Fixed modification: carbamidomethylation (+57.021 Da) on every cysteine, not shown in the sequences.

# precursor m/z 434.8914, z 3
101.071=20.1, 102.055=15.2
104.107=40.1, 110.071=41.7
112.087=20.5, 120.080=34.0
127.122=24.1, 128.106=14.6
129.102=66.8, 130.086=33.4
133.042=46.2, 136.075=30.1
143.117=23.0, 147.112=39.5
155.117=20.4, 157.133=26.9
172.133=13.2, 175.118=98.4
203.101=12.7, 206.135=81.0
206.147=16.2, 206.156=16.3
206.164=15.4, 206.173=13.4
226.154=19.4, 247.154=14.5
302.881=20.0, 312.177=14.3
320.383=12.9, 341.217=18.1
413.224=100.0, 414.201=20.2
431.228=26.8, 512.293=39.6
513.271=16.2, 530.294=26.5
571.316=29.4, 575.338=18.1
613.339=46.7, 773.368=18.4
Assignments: y1 175.118, y2 312.177, y3 413.224, y4 512.293, y5 613.339, y6 773.368, b1 155.117, b3 431.228, b4 530.294, b3-NH3 414.201, b4-NH3 513.271, a1 127.122, imm(E) 102.055, imm(H) 110.071, imm(R-NH3) 112.087, imm(F) 120.080, imm(C(cam)) 133.042
Peptide call: (+26)-KEFVCTVTHR [70%]
Observed mass: 1301.652 Da

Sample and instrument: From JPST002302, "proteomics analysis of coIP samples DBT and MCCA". The specimen is from Mus musculus. Recorded for this sample: genotype: wild type; treatment: anti-DBT antibody pull-down. Cleavage enzyme: trypsin. MS2 spectra: HCD, acquired on Q Exactive.